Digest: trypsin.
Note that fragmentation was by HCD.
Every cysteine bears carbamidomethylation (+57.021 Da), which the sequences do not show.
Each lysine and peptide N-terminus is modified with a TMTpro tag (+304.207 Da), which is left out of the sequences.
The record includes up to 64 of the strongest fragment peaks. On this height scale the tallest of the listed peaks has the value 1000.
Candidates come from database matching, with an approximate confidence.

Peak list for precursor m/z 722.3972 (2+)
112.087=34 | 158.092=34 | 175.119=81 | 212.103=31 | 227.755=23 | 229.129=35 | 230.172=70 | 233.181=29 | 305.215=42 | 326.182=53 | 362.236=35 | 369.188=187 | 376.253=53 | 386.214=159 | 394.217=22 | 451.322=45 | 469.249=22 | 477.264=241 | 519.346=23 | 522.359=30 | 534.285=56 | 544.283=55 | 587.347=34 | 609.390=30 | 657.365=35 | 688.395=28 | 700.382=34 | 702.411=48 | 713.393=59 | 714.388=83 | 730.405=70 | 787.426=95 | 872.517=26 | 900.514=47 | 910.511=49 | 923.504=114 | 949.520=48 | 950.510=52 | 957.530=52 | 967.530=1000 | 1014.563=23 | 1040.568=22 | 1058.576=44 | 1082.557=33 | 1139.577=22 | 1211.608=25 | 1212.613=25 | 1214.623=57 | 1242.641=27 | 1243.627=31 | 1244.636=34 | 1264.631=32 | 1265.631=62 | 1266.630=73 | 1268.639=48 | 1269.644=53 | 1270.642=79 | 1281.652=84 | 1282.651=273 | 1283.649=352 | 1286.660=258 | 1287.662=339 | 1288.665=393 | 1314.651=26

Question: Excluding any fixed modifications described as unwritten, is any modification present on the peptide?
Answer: No reportable modification.

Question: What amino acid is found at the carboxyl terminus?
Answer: R, arginine.

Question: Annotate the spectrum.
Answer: 175.119 = y1 +R; 386.214 = y4 +PGG; 544.283 = y6 +GT; 657.365 = y7 +L; 714.388 = y8 +G; 910.511 = y10 +PV; 967.530 = y11 +G; 1082.557 = y12 +D; 362.236 = b1 +G; 477.264 = b2 +D; 534.285 = b3 +G; 730.405 = b5 +PV; 787.426 = b6 +G; 900.514 = b7 +L; 957.530 = b8 +G; 1058.576 = b9 +T; 158.092 = y1-NH3; 369.188 = y4-NH3; 469.249 = y5-H2O; 949.520 = y11-H2O; 950.510 = y11-NH3; 1040.568 = b9-H2O; 702.411 = a5; 872.517 = a7; 713.393 = precursor-H2O^2; 212.103 = PGG internal; 112.087 = imm R-NH3; 305.215 = intact tag

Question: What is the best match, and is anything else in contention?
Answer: GDGPVGLGTPGGR
Est. probability: 0.99

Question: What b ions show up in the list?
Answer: b1, b2, b3, b5, b6, b7, b8 and b9.

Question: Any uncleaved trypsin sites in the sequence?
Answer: It has none.